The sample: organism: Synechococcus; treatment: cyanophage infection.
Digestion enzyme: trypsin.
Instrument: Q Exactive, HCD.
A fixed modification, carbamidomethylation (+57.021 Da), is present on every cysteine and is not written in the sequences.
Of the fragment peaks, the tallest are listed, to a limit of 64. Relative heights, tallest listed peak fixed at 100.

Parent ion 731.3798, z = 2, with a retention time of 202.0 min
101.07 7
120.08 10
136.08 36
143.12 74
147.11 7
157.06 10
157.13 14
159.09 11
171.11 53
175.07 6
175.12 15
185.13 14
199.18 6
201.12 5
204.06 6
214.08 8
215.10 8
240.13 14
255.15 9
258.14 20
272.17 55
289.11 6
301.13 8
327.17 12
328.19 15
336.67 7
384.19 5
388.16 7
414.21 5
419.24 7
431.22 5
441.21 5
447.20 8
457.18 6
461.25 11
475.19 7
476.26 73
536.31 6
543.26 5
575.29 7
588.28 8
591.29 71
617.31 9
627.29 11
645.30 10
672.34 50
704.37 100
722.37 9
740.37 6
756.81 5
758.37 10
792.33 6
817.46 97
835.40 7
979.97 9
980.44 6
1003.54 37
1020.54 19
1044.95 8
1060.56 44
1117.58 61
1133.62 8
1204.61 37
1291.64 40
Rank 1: GLSSGGWLLDGFPR, 99%
PTMs: none | Elemental formula: C67H100N18O19 | Calculated mass: 1460.7412 Da | Mass error: +2.6 ppm | Intensity explained: 75% | Bonds covered: 12 of 13 | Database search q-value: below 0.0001 | Neutral mass: 1460.745 Da
Marked peaks:
101.07 7 ?
120.08 10 immonium F
136.08 36 ?
143.12 74 a2
147.11 7 ?
157.06 10 SS-H2O internal
157.13 14 ?
159.09 11 immonium W
171.11 53 b2
175.07 6 SS internal
175.12 15 y1
185.13 14 ?
199.18 6 ?
201.12 5 LS internal
204.06 6 ?
214.08 8 ?
215.10 8 ?
240.13 14 b3-H2O
255.15 9 y2-NH3
258.14 20 b3
272.17 55 y2
289.11 6 SSGG internal
301.13 8 GGW internal
327.17 12 b4-H2O
328.19 15 ?
336.67 7 ?
384.19 5 b5-H2O
388.16 7 SGGW internal
414.21 5 GGWL internal
419.24 7 y3
431.22 5 ?
441.21 5 b6-H2O
447.20 8 ?
457.18 6 ?
461.25 11 ?
475.19 7 ?
476.26 73 y4
536.31 6 ?
543.26 5 ?
575.29 7 ?
588.28 8 ?
591.29 71 y5
617.31 9 a7
627.29 11 b7-H2O
645.30 10 b7
672.34 50 ?
704.37 100 y6
722.37 9 parent-H2O 2+
740.37 6 b8-H2O
756.81 5 ?
758.37 10 ?
792.33 6 ?
817.46 97 y7
835.40 7 ?
979.97 9 ?
980.44 6 ?
1003.54 37 y8
1020.54 19 ?
1044.95 8 ?
1060.56 44 y9
1117.58 61 y10
1133.62 8 ?
1204.61 37 y11
1291.64 40 y12